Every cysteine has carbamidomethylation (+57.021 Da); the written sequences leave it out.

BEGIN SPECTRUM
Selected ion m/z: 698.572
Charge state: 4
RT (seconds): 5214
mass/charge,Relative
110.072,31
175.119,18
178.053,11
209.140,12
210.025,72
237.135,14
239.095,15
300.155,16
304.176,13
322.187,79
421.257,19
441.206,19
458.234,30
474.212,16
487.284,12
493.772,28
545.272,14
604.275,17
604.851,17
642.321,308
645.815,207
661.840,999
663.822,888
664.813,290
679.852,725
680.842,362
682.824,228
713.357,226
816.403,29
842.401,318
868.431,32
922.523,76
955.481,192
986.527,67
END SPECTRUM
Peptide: ALHVSPFM[Oxidation]DM[Oxidation]HNTWHLEAPSPGER
Match probability: 90%
Chemical formula: C122H179N35O37S2
Calculated monoisotopic mass: 2790.2643 Da
Explained intensity: 23%
Bonds covered: 9 of 23
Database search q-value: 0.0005
Source protein: DUF1365-domain-containing protein (CHLRE_06g269300v5, A0A2K3DN87)
Residues: 117-140
Neutral mass: 2790.259 Da
Stretches of unproven order: A1-H3, S5-H15, P21-E23
Peak identities: 110.072 immonium H; 175.119 y1; 304.176 b3-H2O; 322.187 b3; 421.257 b4; 441.206 y4-NH3; 458.234 y4; 545.272 y5; 642.321 y6; 713.357 y7; 842.401 y8; 955.481 y9

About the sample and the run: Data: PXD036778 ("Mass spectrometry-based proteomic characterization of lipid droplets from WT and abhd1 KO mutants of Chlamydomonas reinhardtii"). Species of origin: Chlamydomonas reinhardtii. Lipid droplets were isolated from nitrogen-starved Chlamydomonas reinhardtii wild type and two abhd1 insertional knockout mutants. Label-free proteomics compares the LD protein composition between the mutants and wild type, with three replicates each. Sample conditions: material: isolated lipid droplets; treatment: nitrogen starvation; genotype: wild type. Proteolytic enzyme: trypsin. The experiment used Q Exactive HF as its mass spectrometer.